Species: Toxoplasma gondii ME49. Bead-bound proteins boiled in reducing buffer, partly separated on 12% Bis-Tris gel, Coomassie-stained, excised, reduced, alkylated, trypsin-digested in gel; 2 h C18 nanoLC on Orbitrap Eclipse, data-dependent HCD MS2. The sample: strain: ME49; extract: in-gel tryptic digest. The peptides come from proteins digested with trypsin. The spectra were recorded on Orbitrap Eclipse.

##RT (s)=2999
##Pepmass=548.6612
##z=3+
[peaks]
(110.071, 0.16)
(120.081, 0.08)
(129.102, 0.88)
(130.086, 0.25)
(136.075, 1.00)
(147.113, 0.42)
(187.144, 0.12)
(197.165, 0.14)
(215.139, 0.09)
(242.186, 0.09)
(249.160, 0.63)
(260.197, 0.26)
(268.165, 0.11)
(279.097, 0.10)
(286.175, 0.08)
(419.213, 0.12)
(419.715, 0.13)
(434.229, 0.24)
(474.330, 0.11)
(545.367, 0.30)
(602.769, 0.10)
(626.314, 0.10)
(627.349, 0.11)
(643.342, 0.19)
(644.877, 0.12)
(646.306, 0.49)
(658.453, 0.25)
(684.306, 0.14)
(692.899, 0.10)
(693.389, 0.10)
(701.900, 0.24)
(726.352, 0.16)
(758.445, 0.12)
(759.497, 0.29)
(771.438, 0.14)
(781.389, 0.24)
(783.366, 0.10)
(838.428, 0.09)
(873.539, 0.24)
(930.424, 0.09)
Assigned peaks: 147.113 y1 +K | 260.197 y2 +L | 187.144 y3^2 +L | 474.330 y4 +T | 545.367 y5 +A | 658.453 y6 +L | 759.497 y7 +T | 873.539 y8 +N | 644.877 y12^2 | 701.900 y13^2 +N | 758.445 y14^2 +I | 242.186 b2 +KI | 643.342 b6 | 771.438 b7 +K | 692.899 b13^2 | 129.102 y1-18 | 130.086 y1-17 | 693.389 y13-17^2 | 626.314 b6-17 | 627.349 b12-18^2 | 215.139 TL internal | 268.165 TLA-18 internal | 286.175 TLA internal
Call: KINATDKNTLATLLK
How sure: 0.99
Alternatives: none found
PTMs: none
Calculated mass: 1642.9618 Da
Precursor error: +0.0 ppm
Backbone bonds with an ion: 12 of 14
Taxon: Toxoplasma gondii
Observed mass: 1642.962 Da
Order taken from the database: A4-D6